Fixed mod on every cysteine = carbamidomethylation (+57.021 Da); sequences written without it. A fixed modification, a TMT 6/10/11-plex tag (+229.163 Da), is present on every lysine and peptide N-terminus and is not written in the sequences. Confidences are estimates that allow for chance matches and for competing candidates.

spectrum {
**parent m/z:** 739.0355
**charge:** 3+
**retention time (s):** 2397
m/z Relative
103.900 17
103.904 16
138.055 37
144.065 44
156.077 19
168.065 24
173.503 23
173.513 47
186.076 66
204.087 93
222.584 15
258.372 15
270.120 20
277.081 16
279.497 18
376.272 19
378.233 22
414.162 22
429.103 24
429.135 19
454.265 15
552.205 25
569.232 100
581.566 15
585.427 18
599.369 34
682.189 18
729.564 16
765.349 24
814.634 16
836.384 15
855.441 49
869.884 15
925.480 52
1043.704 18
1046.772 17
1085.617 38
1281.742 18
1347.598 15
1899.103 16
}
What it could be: none found
Neutral mass: 2214.085 Da

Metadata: Sample origin: Homo sapiens. Conditions of this sample: material: pituitary tumour tissue; clinical group: non-functioning pituitary tumour; extract: TiO2 phosphopeptide enrichment; tmt channels: non-invasive/non-recurrent (126), invasive (127, 129), recurrent (130); fraction: bRPLC fraction 11. Peptides were generated by digestion with trypsin. Instrument and fragmentation method: LTQ Orbitrap, HCD.